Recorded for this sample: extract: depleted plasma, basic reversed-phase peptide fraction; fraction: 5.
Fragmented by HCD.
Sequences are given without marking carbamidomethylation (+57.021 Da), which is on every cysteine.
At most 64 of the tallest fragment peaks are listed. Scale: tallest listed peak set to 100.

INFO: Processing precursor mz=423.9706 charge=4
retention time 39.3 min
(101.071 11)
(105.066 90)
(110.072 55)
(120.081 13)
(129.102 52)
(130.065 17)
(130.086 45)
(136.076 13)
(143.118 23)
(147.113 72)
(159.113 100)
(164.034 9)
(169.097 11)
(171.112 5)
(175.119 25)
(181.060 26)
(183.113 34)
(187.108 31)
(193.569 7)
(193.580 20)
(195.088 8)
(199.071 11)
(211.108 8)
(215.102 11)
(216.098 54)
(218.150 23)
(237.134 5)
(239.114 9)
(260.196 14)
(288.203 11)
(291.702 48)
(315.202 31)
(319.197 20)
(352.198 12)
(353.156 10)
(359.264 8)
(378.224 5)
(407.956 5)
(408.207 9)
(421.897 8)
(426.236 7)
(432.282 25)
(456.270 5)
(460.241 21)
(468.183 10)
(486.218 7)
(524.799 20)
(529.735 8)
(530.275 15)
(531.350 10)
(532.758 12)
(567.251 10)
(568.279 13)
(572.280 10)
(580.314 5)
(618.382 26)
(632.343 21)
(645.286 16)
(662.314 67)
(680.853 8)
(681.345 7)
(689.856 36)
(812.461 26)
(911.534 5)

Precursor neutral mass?
1691.853 Da. Working: subtract the proton mass 1.00728 from the m/z, then multiply by 4.

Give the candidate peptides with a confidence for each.
1) SQVDSQHVGHSVLTAK - 0.99

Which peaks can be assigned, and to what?
mz,ion
147.113,y1
218.150,y2
319.197,y3
432.282,y4
531.350,y5
618.382,y6
378.224,y7(2+)
812.461,y8
911.534,y9
456.270,y9(2+)
524.799,y10(2+)
632.343,y12(2+)
421.897,y12(3+)
689.856,y13(2+)
460.241,y13(3+)
216.098,b2
645.286,b6
129.102,y1-H2O
130.086,y1-NH3
580.314,y11-NH3(2+)
680.853,y13-H2O(2+)
681.345,y13-NH3(2+)
199.071,b2-NH3
529.735,b10-NH3(2+)
353.156,SQH internal
468.183,DSQH internal
101.071,Imm-Q
110.072,Imm-H

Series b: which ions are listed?
b2 and b6.

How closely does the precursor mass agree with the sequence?
The computed m/z is 423.9721; the error is therefore -3.4 ppm.

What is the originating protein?
Apolipoprotein B-100 (APOB, P04114), residues 2990 to 3005.

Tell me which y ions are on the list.
y1, y2, y3, y4, y5, y6, y7, y8, y9, y10, y12 and y13.